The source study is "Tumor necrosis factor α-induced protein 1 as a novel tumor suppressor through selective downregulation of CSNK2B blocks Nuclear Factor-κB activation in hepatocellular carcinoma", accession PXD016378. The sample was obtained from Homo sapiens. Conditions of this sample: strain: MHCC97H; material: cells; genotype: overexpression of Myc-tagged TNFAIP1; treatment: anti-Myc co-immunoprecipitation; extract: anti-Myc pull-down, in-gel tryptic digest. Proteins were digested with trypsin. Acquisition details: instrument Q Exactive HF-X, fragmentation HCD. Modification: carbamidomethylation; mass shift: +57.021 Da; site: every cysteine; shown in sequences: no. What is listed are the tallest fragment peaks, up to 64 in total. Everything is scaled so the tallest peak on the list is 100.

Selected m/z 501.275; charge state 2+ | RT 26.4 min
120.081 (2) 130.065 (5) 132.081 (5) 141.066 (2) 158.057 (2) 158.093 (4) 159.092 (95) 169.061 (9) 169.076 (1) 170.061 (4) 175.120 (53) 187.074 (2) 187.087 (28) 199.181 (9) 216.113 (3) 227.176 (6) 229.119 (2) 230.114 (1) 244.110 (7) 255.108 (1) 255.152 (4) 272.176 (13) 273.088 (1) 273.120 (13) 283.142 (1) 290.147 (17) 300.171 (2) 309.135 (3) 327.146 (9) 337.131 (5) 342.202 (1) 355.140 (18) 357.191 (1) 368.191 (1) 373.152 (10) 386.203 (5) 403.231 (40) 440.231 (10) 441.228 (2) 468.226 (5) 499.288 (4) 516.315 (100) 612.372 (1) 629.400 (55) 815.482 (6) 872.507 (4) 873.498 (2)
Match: EGWILIDR 99%
Chemical formula: C46H72N12O13; Theoretical neutral mass: 1000.5342 Da; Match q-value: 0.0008; Neutral mass: 1000.535 Da; Residues the ladder does not order: none
Labelled peaks:
m/z 175.12: y1
m/z 290.15: y2
m/z 403.23: y3
m/z 516.32: y4
m/z 629.40: y5
m/z 815.48: y6
m/z 872.51: y7
m/z 187.07: b2
m/z 373.15: b3
m/z 158.09: y1-NH3
m/z 273.12: y2-NH3
m/z 386.20: y3-NH3
m/z 499.29: y4-NH3
m/z 612.37: y5-NH3
m/z 169.06: b2-H2O
m/z 355.14: b3-H2O
m/z 468.23: b4-H2O
m/z 199.18: internal-IL-CO
m/z 216.11: internal-GW-CO
m/z 227.18: internal-IL
m/z 229.12: internal-ID
m/z 244.11: internal-GW
m/z 272.18: internal-WI-CO
m/z 300.17: internal-WI
m/z 342.20: internal-LID
m/z 357.19: internal-GWI
m/z 159.09: W immonium